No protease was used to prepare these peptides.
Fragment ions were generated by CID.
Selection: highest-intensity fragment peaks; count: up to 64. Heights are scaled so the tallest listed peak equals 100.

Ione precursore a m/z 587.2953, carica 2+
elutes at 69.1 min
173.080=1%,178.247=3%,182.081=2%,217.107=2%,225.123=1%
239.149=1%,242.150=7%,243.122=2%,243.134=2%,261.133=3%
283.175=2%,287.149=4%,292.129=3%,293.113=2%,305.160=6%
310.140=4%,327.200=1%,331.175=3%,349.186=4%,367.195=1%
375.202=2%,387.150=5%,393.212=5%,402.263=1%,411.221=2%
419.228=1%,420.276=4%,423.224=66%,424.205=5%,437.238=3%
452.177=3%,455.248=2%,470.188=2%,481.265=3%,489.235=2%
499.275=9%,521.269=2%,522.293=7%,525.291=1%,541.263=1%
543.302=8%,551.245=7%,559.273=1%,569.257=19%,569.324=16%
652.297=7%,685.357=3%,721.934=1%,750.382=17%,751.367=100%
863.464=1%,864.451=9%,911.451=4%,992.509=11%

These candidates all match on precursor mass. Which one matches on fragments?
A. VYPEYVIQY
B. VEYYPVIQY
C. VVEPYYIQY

Chosen: A (VYPEYVIQY). Looking at matched b and y ions, we get 11 for A, 8 for B and 6 for C.

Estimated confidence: 99%
Ions assigned: 182.081 [y1 +Y], 310.140 [y2 +Q], 423.224 [y3 +I], 522.293 [y4 +V], 685.357 [y5 +Y], 911.451 [y7 +PE], 489.235 [b4], 652.297 [b5 +Y], 751.367 [b6 +V], 864.451 [b7 +I], 992.509 [b8 +Q], 292.129 [y2-18], 293.113 [y2-17], 242.150 [internal IQ]